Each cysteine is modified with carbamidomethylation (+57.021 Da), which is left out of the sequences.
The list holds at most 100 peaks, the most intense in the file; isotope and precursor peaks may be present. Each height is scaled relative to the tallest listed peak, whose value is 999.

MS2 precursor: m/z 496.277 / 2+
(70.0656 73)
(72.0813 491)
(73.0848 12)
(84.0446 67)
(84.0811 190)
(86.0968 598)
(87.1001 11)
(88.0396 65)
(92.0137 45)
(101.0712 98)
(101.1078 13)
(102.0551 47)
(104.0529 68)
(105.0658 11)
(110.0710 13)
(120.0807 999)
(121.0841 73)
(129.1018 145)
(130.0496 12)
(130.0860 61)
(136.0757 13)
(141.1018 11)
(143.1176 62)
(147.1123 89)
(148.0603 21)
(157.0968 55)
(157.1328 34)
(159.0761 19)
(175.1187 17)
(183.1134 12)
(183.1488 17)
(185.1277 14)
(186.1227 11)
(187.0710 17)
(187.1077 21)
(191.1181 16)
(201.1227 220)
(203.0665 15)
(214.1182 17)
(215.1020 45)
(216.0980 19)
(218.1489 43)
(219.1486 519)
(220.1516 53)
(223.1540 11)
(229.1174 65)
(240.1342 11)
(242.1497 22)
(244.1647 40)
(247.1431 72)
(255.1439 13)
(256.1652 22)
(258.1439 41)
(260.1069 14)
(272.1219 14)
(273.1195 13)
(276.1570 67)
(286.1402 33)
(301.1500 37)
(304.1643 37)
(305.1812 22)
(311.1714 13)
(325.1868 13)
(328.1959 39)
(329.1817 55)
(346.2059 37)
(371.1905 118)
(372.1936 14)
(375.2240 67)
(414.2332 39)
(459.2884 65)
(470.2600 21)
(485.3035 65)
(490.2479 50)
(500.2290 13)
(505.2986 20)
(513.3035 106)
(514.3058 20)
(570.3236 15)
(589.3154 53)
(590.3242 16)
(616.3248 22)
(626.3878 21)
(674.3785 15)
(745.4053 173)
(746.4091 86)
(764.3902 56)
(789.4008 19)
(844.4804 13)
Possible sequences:
1. FVGVVDVEK (almost certain)
Molecular formula: C46H74N10O14; Theoretical neutral mass: 990.5386 Da; Share of listed intensity explained: 66%; Backbone bonds with an ion: 8 of 8; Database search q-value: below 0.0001; Protein's organism: Phaeocystis antarctica; Observed mass: 990.539 Da; Residues the ladder does not order: none
Fragment ions: imm F 120.0807; a2 219.1486; imm V 72.0813; VE-CO internal 201.1227; imm K-NH3 84.0811; y7 745.4053; y1-H2O 129.1018; GVVD internal 371.1905; y1 147.1123; y7 isotope 746.4091; imm F isotope 121.0841; b2 247.1431; y2 276.1570; imm E-H2O 84.0446; y3 375.2240; VE internal 229.1174; imm D 88.0396; y1-NH3 130.0860; VG internal 157.0968; a2 isotope 220.1516; y5 589.3154; y4 490.2479; imm E 102.0551; VD internal 215.1020; y2-H2O 258.1439; y8-NH3^2 414.2332; b3 304.1643; VGV internal 256.1652; VD-CO internal 187.1077; y5 isotope 590.3242; GVVD internal isotope 372.1936; y8 844.4804; imm K 101.1078; imm V isotope 73.0848

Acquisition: Sample: Phaeocystis antarctica. The peptides result from digestion with trypsin. Data were collected on Q Exactive.